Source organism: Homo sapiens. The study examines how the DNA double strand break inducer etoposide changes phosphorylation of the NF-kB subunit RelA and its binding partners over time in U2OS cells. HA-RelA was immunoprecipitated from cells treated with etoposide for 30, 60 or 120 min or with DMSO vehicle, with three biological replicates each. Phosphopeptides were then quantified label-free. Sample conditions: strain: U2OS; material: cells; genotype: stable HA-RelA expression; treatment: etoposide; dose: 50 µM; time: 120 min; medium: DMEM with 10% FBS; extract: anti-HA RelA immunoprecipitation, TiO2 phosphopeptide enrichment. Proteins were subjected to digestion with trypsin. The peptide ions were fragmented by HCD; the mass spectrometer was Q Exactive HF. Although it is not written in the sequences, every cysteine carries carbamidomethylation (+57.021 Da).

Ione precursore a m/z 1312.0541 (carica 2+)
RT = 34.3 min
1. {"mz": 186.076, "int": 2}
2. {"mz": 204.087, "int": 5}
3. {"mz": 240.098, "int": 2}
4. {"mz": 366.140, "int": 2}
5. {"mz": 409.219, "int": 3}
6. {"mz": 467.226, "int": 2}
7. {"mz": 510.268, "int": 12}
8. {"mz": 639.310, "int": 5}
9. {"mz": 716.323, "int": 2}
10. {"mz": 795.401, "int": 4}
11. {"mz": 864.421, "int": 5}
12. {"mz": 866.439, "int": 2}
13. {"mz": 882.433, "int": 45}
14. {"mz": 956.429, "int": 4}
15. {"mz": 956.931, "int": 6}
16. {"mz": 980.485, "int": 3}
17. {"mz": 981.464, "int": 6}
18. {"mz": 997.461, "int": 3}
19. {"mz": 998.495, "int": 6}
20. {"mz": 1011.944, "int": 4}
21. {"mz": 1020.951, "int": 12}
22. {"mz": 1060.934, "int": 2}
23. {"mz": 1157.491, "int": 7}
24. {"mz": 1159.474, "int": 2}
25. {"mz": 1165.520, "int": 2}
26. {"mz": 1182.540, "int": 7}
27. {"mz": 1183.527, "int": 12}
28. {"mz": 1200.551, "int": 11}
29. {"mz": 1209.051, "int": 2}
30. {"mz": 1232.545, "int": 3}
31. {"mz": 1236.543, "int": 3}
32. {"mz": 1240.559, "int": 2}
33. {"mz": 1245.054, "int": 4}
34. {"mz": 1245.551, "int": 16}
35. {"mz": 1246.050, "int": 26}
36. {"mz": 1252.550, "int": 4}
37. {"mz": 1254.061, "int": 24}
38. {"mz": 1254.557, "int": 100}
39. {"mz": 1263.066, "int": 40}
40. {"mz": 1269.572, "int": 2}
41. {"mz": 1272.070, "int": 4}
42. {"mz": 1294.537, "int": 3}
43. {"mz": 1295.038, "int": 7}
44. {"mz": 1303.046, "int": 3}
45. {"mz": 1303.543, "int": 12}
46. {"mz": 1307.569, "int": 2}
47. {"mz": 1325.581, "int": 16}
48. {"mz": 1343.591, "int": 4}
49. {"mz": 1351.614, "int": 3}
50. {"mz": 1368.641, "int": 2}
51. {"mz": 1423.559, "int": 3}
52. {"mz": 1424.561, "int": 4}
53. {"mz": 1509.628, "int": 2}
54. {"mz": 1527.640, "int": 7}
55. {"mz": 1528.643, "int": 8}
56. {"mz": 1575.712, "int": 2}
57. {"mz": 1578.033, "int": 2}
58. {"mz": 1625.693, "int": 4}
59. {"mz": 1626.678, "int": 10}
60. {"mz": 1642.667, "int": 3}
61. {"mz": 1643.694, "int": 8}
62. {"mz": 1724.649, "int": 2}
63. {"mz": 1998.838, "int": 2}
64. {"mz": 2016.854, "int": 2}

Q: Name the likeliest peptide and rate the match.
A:
1. QQIDELRDSDS(+79.97)VCDSGVETSFR 99%

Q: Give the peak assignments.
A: 240.098 b2-NH3 | 409.219 y3 | 467.226 b4-H2O | 510.268 y4 | 639.310 y5 | 795.401 y7 | 864.421 y8-H2O | 866.439 b7-NH3 | 882.433 y8 | 956.429 y17-H3PO4²⁺ | 956.931 y17-H3PO4²⁺ iso1 | 980.485 b8-H2O | 981.464 b8-NH3 | 997.461 y9 | 998.495 b8 | 1020.951 y18-H3PO4²⁺ | 1060.934 y18-H2O²⁺ | 1157.491 y10 | 1182.540 b10-H2O | 1183.527 b10-NH3 | 1200.551 b10 | 1263.066 p-H3PO4²⁺ | 1269.572 b11-H3PO4 | 1303.046 p-H2O²⁺ | 1303.543 p-NH3²⁺ | 1325.581 y12-H3PO4 | 1368.641 b12-H3PO4 | 1423.559 y12 | 1424.561 y12 iso1 | 1527.640 y14-H3PO4 | 1528.643 y14-H3PO4 iso1 | 1642.667 y15-H3PO4 | 1643.694 b14-H3PO4 | 1724.649 b14-NH3

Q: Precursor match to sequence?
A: The expected m/z is 1312.0525, making the error +1.2 ppm.

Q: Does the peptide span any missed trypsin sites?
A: Uncut after R7; total 1.

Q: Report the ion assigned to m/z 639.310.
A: m/z 639.310 is identified as y5, representing the last 5 residues (ETSFR), charge 1+.